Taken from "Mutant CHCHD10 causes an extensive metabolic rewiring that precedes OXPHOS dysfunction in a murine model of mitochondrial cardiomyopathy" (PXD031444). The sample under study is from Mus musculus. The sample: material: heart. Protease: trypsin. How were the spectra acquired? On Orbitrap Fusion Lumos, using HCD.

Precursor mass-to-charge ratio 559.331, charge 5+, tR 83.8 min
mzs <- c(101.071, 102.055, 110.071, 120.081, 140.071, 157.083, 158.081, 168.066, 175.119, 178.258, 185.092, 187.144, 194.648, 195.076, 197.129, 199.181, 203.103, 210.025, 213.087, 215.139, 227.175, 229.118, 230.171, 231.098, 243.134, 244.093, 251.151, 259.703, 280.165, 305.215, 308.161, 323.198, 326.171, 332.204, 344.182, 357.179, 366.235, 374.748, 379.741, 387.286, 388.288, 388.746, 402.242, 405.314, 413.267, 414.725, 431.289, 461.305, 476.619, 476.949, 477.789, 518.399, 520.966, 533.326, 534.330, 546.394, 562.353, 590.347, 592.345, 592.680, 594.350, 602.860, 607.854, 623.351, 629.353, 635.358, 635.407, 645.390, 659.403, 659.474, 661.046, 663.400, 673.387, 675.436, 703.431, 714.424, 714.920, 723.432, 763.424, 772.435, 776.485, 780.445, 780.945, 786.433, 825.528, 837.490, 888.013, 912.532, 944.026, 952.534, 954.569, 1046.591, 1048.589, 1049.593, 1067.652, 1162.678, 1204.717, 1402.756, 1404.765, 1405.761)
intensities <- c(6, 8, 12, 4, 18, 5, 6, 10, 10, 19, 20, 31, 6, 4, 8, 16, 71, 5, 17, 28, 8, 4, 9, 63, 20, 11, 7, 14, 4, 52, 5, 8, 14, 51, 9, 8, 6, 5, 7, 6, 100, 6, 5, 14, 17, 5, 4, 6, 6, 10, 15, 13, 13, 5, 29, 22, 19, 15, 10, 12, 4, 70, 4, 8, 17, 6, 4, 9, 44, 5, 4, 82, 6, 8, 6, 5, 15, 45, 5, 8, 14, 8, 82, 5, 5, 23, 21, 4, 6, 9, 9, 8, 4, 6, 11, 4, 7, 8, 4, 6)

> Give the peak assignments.
y1 at 175.12, y4 at 825.53, y4²⁺ at 413.27, y5 at 954.57, y5²⁺ at 477.79, y6 at 1067.65, y6²⁺ at 534.33, y7 at 1204.72, y7²⁺ at 602.86, y7³⁺ at 402.24, y8²⁺ at 659.40, y9²⁺ at 723.43, y10²⁺ at 780.95, y10³⁺ at 520.97, y11²⁺ at 837.49, y12²⁺ at 888.01, y12³⁺ at 592.35, y13²⁺ at 952.53, y13³⁺ at 635.36, b2 at 231.10, b3 at 663.40, b3²⁺ at 332.20, b4 at 776.49, b4²⁺ at 388.75, y7-NH3²⁺ at 594.35, y9-H2O²⁺ at 714.42, y9-NH3²⁺ at 714.92, y10-NH3²⁺ at 772.44, y13-NH3²⁺ at 944.03, b2-H2O at 213.09, b3-H2O at 645.39, b3-H2O²⁺ at 323.20, b4-H2O²⁺ at 379.74, a2 at 203.10, a3 at 635.41, int TI-CO at 187.14, int TI-H2O at 197.13, int LL-CO at 199.18, int TI at 215.14, int LL at 227.18, int ID at 229.12, int LE at 243.13, int DQ at 244.09, int LH at 251.15, int LET-H2O at 326.17, int LET at 344.18, int IDQ at 357.18, int K(+304.21)L-CO at 518.40, int K(+304.21)L at 546.39, int EK(+304.21) at 562.35, int K(+304.21)LL at 659.47, int EK(+304.21)L at 675.44, imm. Q at 101.07, imm. E at 102.06, imm. H at 110.07, imm. F at 120.08, cleaved tag at 305.22, y12³⁺ M+1 at 592.68

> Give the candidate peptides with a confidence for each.
1. TEK(+304.21)LLETIDQLHLEFAK(+304.21)R [99%]

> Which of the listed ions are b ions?
b2, b3 and b4.

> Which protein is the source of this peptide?
Alpha-actinin-2 (Actn2, Q9JI91), residues 507 to 524.

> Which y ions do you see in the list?
y1, y4, y5, y6, y7, y8, y9, y10, y11, y12 and y13.

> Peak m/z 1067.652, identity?
Peak m/z 1067.652 -> y6: the last 6 residues (LEFAKR), charge 1+.